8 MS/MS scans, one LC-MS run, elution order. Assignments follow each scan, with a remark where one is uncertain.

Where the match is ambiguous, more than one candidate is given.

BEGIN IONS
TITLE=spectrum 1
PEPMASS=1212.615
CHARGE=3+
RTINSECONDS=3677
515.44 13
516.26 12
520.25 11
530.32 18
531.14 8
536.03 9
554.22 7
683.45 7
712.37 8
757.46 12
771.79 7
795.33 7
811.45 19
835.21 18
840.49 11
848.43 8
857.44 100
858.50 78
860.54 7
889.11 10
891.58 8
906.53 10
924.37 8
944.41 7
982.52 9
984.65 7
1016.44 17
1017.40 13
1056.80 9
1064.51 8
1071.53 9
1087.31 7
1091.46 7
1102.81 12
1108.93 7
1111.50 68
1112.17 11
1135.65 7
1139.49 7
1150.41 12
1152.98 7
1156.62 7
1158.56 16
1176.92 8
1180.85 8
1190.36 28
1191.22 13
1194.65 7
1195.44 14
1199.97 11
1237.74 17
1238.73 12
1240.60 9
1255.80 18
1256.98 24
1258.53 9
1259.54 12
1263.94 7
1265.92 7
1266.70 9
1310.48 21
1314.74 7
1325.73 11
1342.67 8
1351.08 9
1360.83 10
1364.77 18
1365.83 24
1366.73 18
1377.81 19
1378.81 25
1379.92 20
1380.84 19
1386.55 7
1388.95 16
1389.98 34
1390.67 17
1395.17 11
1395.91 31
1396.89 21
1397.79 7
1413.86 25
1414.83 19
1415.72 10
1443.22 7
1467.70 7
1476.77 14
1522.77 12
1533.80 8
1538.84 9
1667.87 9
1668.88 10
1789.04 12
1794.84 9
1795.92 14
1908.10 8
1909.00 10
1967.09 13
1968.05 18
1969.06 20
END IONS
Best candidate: LVTANAIVSGETVSAPGGENVPLAGATSN[Deamidated]VPETPKGDN selected as M+1 (about even, 60%); LVTANAIVSGETVSAPGGENVPLAGATSNVPETPKGDN[Deamidated] selected as M+1 (less likely, 25%)
Organism: Cutibacterium granulosum
Peak identities, assuming the first:
530.32 y5
531.14 y5 iso1
683.45 b7
835.21 y17^2
840.49 y8-NH3
857.44 y8
1071.53 y10
1111.50 y23^2
1156.62 b12
1158.56 y11
1237.74 b13-H2O
1238.73 b13-H2O iso1
1240.60 y26^2
1255.80 b13
1259.54 y12
1314.74 a14
1325.73 b14-NH3
1342.67 b14
1389.98 b30^2
1395.91 b15-H2O
1396.89 b15-H2O iso1
1413.86 b15
1414.83 b15 iso1
1467.70 y31-H2O^2
1476.77 y31^2
1668.88 y17
1967.09 b21
1968.05 b21 iso1

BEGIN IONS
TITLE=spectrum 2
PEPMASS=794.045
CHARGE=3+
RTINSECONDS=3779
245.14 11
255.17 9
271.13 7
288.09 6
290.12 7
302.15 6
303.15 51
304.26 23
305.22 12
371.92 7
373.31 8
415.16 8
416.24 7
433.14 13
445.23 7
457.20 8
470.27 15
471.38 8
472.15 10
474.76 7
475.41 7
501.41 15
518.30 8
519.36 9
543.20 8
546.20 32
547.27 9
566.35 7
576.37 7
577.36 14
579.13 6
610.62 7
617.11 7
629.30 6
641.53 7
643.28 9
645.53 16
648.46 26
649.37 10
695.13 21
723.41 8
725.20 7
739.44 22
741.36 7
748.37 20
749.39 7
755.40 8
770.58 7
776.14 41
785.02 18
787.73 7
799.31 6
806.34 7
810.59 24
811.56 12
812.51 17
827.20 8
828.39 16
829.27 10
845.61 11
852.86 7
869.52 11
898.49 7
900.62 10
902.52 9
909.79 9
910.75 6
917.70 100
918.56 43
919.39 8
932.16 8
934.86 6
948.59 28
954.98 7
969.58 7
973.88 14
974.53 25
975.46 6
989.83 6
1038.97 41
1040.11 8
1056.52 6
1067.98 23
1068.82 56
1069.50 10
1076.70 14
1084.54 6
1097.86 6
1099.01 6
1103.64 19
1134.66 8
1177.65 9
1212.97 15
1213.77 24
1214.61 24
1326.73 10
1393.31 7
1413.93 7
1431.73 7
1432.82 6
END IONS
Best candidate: IMGMLPGMGQ[Deamidated]MKDQIESIDER (less likely, 30%); IMGMLPGMGQMKDQIESIDER selected as M+1 (less likely, 25%); IMGMLPGMGQMKDQ[Deamidated]IESIDER (less likely, 20%); other (less likely, 25%)
The 1 Da shift has two readings: isotope or deamidation.
Peak identities, assuming the first:
245.14 b2
302.15 b3
415.16 b4-H2O
433.14 b4
546.20 b5
547.27 b5 iso1
617.11 y10^2
643.28 b6
748.37 y6
749.39 y6 iso1
869.52 y15^2
917.70 y16^2
974.53 y17^2
1038.97 b19^2
1068.82 y19^2
1103.64 b20^2

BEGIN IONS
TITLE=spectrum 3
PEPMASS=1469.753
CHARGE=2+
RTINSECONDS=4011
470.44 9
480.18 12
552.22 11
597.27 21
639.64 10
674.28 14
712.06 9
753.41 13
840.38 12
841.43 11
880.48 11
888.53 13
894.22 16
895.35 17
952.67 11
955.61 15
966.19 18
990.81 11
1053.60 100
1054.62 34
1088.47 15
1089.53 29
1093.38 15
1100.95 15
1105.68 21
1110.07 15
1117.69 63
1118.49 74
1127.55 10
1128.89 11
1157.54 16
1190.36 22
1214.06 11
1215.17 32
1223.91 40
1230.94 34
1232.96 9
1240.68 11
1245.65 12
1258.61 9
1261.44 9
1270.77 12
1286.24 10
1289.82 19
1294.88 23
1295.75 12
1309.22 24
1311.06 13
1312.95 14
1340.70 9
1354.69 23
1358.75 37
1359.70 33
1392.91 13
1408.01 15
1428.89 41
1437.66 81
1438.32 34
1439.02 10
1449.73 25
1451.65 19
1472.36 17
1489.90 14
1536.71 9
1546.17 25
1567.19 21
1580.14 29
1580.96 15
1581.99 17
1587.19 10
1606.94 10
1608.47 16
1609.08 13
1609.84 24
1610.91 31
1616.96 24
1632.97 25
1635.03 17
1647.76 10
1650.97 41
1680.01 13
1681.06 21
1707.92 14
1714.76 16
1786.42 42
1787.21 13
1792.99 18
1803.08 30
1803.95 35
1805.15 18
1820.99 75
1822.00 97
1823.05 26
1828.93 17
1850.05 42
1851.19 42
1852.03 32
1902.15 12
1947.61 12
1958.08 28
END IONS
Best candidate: EEVGTVITSGDGIAHIAGLPSAM[Oxidation]ANELLR selected as M+1 (highly likely, 85%); EEVGTVITSGDGIAHIAGLPSAM[Oxidation]AN[Deamidated]ELLR (less likely, 5%)
The 1 Da shift has two readings: isotope or deamidation.
Modified residues: oxidation on M23 | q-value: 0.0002 | Organism: Cutibacterium granulosum
Peak identities, assuming the first:
597.27 b6-H2O
888.53 a9
955.61 b10-H2O
1088.47 b11
1105.68 y22^2
1117.69 y10
1127.55 b12-H2O
1230.94 y11
1240.68 b13-H2O
1258.61 b13
1270.77 y12-NH3
1358.75 y13
1359.70 y13 iso1
1609.08 y15
1632.97 b17-H2O
1650.97 b17
1680.01 y16
1707.92 b18
1792.99 y17
1803.08 b19-H2O
1803.95 b19-H2O iso1
1820.99 b19
1822.00 b19 iso1
1850.05 y18
1851.19 y18 iso1

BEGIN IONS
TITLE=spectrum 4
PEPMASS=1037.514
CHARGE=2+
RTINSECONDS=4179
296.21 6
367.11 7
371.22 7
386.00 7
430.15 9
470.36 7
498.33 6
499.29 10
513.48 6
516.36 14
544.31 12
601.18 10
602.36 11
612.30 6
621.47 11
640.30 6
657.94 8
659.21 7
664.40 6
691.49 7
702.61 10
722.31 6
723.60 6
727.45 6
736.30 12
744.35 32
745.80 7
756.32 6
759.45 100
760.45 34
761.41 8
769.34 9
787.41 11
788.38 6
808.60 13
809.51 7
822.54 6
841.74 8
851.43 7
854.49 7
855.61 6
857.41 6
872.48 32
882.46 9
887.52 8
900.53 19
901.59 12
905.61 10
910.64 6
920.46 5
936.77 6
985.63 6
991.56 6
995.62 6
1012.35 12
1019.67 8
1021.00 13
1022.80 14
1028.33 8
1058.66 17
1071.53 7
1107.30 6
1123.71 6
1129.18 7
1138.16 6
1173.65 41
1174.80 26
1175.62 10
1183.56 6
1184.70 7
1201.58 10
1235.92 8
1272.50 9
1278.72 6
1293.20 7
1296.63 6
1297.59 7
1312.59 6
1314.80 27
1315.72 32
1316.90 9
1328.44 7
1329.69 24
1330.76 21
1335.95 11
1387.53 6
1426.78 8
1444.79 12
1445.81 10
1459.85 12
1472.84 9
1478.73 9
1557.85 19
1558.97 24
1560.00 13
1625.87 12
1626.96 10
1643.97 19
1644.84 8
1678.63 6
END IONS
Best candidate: TETAILDGVDWLGTGNPADK selected as M+1 (almost certain, 99%)
Modified residues: none | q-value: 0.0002
Peak identities:
498.33 b5-H2O
499.29 b5-NH3
516.36 b5
544.31 y5
702.61 y7
727.45 b7-NH3
744.35 b7
759.45 y8
760.45 y8 iso1
854.49 y9-H2O
872.48 y9
882.46 b9-H2O
900.53 b9
901.59 b9 iso1
1028.33 parent-H2O^2
1058.66 y10
1173.65 y11
1174.80 y11 iso1
1183.56 b11-H2O
1201.58 b11
1314.80 b12
1329.69 y13
1330.76 y13 iso1
1426.78 y14-H2O
1444.79 y14
1445.81 y14 iso1
1472.84 b14
1557.85 y15
1625.87 b16-H2O
1626.96 b16-H2O iso1
1643.97 b16
1644.84 b16 iso1

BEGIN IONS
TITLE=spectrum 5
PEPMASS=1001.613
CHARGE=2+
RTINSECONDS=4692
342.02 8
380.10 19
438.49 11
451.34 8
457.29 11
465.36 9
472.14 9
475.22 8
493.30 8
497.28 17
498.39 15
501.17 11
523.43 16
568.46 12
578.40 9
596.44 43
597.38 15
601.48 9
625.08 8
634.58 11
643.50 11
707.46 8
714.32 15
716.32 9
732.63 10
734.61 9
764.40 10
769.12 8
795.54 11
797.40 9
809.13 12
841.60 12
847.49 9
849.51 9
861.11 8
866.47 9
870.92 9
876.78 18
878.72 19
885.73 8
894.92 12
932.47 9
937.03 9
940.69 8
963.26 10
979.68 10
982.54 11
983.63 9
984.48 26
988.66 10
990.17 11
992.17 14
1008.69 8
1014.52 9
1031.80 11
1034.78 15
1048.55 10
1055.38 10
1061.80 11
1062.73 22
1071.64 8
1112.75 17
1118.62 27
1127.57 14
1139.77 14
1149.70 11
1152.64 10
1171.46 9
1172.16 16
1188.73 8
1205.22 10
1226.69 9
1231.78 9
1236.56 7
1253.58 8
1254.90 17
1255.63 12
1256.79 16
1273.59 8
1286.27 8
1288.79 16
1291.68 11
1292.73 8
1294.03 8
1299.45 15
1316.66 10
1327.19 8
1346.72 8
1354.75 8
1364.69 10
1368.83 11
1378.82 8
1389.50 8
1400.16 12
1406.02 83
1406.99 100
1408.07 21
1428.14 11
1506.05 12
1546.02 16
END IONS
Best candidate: VLGGGLVPGVVILLAGEPGVGK selected as M+1 (highly likely, 85%); other (less likely, 15%)
Modified residues: none | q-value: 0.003 | Organism: Cutibacterium granulosum
Peak identities:
457.29 y5
497.28 b6
578.40 b7-H2O
596.44 b7
597.38 b7 iso1
643.50 y7
714.32 y8
849.51 b10
940.69 y10
992.17 parent-H2O^2
1061.80 b12
1152.64 y12
1406.02 y15

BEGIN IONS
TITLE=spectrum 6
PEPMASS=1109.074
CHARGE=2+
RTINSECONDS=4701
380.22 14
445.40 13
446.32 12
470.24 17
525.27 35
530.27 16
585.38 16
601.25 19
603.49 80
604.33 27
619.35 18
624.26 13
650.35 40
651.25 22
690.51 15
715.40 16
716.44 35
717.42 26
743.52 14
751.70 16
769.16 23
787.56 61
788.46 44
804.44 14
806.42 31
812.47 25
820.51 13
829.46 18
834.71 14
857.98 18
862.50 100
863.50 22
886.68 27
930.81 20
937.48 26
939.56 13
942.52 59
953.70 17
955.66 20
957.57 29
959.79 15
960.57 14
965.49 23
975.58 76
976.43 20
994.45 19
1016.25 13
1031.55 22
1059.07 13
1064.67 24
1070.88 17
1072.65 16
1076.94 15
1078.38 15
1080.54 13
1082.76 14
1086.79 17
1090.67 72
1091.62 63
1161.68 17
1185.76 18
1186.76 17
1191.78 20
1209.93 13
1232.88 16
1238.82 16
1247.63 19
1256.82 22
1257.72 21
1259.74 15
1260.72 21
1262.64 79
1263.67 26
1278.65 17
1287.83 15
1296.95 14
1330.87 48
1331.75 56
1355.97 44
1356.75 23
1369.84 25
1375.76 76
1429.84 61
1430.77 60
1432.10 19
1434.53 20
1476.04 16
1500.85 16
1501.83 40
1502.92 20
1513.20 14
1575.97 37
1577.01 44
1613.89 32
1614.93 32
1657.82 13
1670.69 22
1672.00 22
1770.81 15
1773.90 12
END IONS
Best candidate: EQGN[Deamidated]LVTVLTADLPDPTGYGR (more likely than not, 65%); EQ[Deamidated]GNLVTVLTADLPDPTGYGR (less likely, 15%); EQGNLVTVLTADLPDPTGYGR selected as M+1 (less likely, 5%)
The 1 Da shift has two readings: isotope or deamidation.
Organism: Cutibacterium granulosum
Peak identities, assuming the first:
525.27 b5-H2O
650.35 y6
651.25 y6 iso1
715.40 a7
743.52 b7
862.50 y8
863.50 y8 iso1
937.48 b9-H2O
955.66 b9
957.57 y9-H2O
975.58 y9
976.43 y9 iso1
1090.67 y10
1161.68 y11
1262.64 y12
1263.67 y12 iso1
1375.76 y13
1575.97 y15
1577.01 y15 iso1

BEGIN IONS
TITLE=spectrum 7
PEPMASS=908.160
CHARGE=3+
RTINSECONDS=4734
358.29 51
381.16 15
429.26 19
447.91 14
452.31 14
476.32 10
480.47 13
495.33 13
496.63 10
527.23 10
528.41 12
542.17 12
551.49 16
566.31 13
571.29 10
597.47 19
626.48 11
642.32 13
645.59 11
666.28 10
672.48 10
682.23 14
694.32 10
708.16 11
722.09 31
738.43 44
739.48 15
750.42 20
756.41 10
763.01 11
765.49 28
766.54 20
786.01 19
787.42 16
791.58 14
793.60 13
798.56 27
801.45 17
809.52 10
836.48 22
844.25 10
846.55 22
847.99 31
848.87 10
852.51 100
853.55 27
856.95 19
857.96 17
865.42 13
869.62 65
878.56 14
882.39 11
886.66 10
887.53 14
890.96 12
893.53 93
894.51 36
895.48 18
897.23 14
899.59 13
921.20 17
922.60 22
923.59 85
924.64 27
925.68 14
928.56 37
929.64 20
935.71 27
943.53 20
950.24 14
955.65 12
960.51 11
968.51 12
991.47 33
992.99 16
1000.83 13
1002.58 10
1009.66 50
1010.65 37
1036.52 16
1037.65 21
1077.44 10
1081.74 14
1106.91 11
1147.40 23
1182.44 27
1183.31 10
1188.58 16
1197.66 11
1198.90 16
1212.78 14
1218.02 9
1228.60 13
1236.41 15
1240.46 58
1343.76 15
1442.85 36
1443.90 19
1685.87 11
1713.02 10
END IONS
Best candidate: EALAIVQNELFDVGADIANPLVANPK selected as M+1 (highly likely, 90%); EALAIVQNELFDVGADIAN[Deamidated]PLVANPK (less likely, 5%)
The 1 Da shift has two readings: isotope or deamidation.
Modified residues: none | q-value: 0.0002
Peak identities, assuming the first:
358.29 y3
429.26 y4
528.41 y5
597.47 b6
722.09 b13^2
738.43 y7
739.48 y7 iso1
750.42 b14^2
786.01 b15^2
852.51 y8
853.55 y8 iso1
923.59 y9
924.64 y9 iso1
935.71 b18^2
968.51 b9
1036.52 y10
1081.74 b10
1147.40 b22^2
1343.76 b12
1442.85 b13
1443.90 b13 iso1
1685.87 b16

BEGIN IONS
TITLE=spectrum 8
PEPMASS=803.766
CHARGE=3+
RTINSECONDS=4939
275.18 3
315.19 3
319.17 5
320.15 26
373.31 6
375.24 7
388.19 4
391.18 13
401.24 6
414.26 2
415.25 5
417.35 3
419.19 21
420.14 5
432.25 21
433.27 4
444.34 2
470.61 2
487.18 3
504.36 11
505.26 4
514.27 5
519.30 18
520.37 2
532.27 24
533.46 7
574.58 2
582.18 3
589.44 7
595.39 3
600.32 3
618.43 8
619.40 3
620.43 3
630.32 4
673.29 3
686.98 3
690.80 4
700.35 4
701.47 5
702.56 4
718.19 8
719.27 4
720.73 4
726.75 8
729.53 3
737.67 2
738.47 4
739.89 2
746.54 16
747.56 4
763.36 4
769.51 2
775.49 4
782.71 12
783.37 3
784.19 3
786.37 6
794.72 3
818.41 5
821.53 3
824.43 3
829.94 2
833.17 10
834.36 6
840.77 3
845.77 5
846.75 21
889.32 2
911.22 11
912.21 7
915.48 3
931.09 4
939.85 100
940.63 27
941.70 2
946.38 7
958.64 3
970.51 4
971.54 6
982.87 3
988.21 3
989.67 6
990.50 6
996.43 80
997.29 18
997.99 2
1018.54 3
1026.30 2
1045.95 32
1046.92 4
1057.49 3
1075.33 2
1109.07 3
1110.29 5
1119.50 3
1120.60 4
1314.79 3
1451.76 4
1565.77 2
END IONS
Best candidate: N[Deamidated]GFVLGEGAAILVLETLEHAQAR (highly likely, 90%)
Modified residues: deamidation on N1 | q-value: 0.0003
Peak identities:
320.15 b3
391.18 a4
419.19 b4
420.14 b4 iso1
504.36 a5
514.27 b5-H2O
532.27 b5
533.46 b5 iso1
582.18 y5
589.44 b6
700.35 b7-H2O
746.54 y21^3
775.49 b8
782.71 y14^2
824.43 y7
846.75 y16^2
911.22 y17^2
939.85 y18^2
996.43 y19^2
1045.95 y20^2

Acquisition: The sample was obtained from Cutibacterium granulosum DSM 20700. Protein cleavage by trypsin. Spectra were acquired by CID fragmentation; the instrument was Orbitrap Fusion Lumos. Expect fragment mass errors of up to 0.5 m/z.